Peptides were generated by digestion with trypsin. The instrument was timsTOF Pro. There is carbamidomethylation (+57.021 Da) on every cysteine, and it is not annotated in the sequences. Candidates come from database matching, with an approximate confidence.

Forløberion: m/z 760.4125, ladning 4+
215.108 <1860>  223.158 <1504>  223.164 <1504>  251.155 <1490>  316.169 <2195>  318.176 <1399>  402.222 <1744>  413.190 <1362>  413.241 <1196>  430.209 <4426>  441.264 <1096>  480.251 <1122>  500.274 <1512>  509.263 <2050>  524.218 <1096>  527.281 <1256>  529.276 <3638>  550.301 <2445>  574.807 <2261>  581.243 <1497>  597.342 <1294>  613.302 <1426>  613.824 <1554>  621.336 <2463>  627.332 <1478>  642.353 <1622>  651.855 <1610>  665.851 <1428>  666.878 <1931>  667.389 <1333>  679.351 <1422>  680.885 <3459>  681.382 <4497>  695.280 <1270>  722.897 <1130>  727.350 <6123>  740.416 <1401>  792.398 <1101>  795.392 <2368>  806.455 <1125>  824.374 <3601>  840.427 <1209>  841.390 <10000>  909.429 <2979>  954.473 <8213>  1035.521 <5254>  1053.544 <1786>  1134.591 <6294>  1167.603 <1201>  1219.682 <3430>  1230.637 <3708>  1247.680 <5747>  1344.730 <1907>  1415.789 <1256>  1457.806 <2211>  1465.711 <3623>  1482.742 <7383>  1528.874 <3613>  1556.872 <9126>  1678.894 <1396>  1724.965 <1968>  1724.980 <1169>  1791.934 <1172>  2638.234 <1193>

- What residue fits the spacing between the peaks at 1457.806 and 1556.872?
  The observed gap, 99.066, agrees with the residue mass of valine (V), 99.068.

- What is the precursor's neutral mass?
  3037.621 Da [(m/z − 1.00728) × 4].

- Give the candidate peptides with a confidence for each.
  HIADLAGNKDVILPVPAFNVINGGSHAGNK (confidence 99%)

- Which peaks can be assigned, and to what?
  318.18 -> y3, 613.30 -> y6, 727.35 -> y8, 841.39 -> y9, 954.47 -> y10, 1053.54 -> y11, 527.28 -> y11++, 1167.60 -> y12, 1482.74 -> y15, 1678.89 -> y17, 1791.93 -> y18, 251.16 -> b2, 550.30 -> b5, 621.34 -> b6, 792.40 -> b8, 1035.52 -> b10, 1134.59 -> b11, 1247.68 -> b12, 680.89 -> b13++, 1457.81 -> b14, 1556.87 -> b15, 1724.97 -> b17, 824.37 -> y9-NH3, 1465.71 -> y15-NH3, 509.26 -> b10-H2O++, 1230.64 -> b12-NH3, 223.16 -> a2, 1219.68 -> a12, 413.24 -> IADL internal, 430.21 -> PAFN internal, 529.28 -> PAFNV internal, 681.38 -> b13++ isotope

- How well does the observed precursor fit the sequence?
  The calculated m/z equals 760.4097; accordingly, the error equals +3.7 ppm.

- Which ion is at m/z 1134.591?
  The signal at m/z 1134.591 is annotated b11: the first 11 residues (HIADLAGNKDV), charge 1+.

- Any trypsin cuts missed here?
  The count is 1, after K9.

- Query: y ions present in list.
  y3, y6, y8, y9, y10, y11, y12, y15, y17 and y18.